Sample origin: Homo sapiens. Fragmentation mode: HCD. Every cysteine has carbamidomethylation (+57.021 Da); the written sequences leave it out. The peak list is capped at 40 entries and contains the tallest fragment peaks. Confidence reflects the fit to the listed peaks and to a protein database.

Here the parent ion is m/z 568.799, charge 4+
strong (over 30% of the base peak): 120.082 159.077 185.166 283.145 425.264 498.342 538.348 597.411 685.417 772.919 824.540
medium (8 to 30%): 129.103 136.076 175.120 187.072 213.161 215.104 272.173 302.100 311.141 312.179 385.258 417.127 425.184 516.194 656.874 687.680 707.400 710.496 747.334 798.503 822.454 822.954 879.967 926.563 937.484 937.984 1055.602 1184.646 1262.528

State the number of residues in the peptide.
Its length is 19 residues.

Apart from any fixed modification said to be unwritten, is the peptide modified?
No, none to report.

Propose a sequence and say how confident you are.
* LVDADDVMTKEEQIFLLHR 0.99

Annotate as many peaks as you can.
immonium F 120.082
int(DA-CO) 159.077
y(1) 175.120
a(2) 185.166
int(DA) 187.072
b(2) 213.161
int(VD) 215.104
int(DAD) 302.100
y(2) 312.179
int(DADD) 417.127
y(3) 425.264
y(4) 538.348
y(10) 2+ 656.874
y(5) 685.417
y(11) 2+ 707.400
y(12) 2+ 772.919
y(6) 798.503
y(13) 2+ 822.454
y(13) 2+ isotope 822.954
y(14) 2+ 879.967
y(7) 926.563
y(15) 2+ 937.484
y(15) 2+ isotope 937.984
y(8) 1055.602
y(9) 1184.646

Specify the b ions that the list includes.
b2.

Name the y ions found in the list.
y1, y2, y3, y4, y5, y6, y7, y8, y9, y10, y11, y12, y13, y14 and y15.

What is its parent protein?
Parathyroid hormone/parathyroid hormone-related peptide receptor (PTH1R, Q03431), residues 25 to 43.